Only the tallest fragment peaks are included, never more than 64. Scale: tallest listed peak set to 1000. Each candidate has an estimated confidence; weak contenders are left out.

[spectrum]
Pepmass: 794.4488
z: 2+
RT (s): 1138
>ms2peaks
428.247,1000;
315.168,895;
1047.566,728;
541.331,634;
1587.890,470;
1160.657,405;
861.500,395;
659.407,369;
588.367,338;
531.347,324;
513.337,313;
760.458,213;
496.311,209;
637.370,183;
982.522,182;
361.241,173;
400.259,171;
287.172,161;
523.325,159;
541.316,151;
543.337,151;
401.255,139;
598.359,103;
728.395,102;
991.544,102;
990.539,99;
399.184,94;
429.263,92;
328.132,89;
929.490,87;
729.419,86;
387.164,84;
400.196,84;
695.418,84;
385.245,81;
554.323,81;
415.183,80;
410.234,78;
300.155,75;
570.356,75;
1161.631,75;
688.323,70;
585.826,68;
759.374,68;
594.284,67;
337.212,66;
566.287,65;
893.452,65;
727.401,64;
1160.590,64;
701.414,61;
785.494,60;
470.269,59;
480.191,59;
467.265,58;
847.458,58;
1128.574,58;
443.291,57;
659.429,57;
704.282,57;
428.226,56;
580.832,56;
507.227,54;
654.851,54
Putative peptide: SGGIILGETTAGAVTLK
Match probability: 0.99
Modified residues: none | Elemental formula: C69H122N18O24 | Calculated mass: 1586.8879 Da | Error: -3.1 ppm | Share of listed intensity explained: 73% | Cleavages seen: 11 of 16 | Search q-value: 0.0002 | Protein: Outer membrane autotransporter barrel domain protein (Amuc_0687, B2UPY9) | Measured neutral mass: 1586.883 Da
Annotated peaks: 361.24 = y3 +TLK, 531.35 = y5 +AV, 588.37 = y6 +G, 659.41 = y7 +A, 760.46 = y8 +T, 861.50 = y9 +T, 990.54 = y10 +E, 1047.57 = y11 +G, 1160.66 = y12 +L, 580.83 = y12++, 637.37 = y13++ +I, 315.17 = b4, 428.25 = b5 +I, 541.33 = b6 +L, 598.36 = b7 +G, 727.40 = b8 +E, 929.49 = b10 +TT, 1128.57 = b13 +AGA, 443.29 = y4-NH3, 513.34 = y5-H2O, 570.36 = y6-H2O, 410.23 = b5-H2O, 523.33 = b6-H2O, 982.52 = b11-H2O, 287.17 = a4, 1587.89 = prec, 300.16 = internal LGE, 385.25 = internal AVTL, 991.54 = y10 isotope

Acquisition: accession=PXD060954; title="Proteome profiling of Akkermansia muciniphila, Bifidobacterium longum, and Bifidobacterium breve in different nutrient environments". Taxonomy: Akkermansia muciniphila ATCC BAA-835. Conditions of this sample: strain: ATCC BAA-835; treatment: monoculture; medium: BHI base medium; material: cell pellet; time: 24 h. Proteins were digested with trypsin. Instrument of acquisition: timsTOF Pro.